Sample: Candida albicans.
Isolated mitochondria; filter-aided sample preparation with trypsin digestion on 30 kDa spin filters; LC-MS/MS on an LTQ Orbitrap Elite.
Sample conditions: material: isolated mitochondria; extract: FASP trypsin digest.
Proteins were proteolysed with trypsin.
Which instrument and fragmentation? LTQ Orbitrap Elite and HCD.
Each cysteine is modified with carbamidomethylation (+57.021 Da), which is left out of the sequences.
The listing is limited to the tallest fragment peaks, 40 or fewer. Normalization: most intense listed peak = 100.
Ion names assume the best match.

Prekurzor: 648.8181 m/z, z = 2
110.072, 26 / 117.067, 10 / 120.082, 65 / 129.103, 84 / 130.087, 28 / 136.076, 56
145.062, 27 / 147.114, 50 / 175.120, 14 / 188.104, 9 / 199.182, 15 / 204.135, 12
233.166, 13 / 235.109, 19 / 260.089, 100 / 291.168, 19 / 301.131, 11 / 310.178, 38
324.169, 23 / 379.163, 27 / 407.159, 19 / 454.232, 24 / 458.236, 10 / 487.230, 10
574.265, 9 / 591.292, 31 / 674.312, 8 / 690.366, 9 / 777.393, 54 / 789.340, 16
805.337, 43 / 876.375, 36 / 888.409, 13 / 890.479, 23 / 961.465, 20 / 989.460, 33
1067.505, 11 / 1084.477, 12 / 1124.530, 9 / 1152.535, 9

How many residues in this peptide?
12 residues in total.

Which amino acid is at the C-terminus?
Lysine [K].

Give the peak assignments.
| m/z | ion |
|---|---|
| 147.114 | y1+ +K |
| 204.135 | y2+ +G |
| 291.168 | y3+ +S |
| 454.232 | y4+ +Y |
| 591.292 | y5+ +H |
| 690.366 | y6+ +V |
| 777.393 | y7+ +S |
| 890.479 | y8+ +I |
| 145.062 | b2+ +SG |
| 260.089 | b3+ +D |
| 407.159 | b4+ +F |
| 129.103 | y1-H2O+ |
| 130.087 | y1-NH3+ |
| 574.265 | y5-NH3+ |
| 117.067 | a2+ |
| 379.163 | a4+ |
| 301.131 | HY internal |
| 324.169 | SVH internal |
| 487.230 | SVHY internal |
| 110.072 | immonium H |
| 120.082 | immonium F |
| 136.076 | immonium Y |

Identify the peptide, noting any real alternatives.
* SGDFISVHYSGK - 99%

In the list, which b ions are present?
b2, b3 and b4.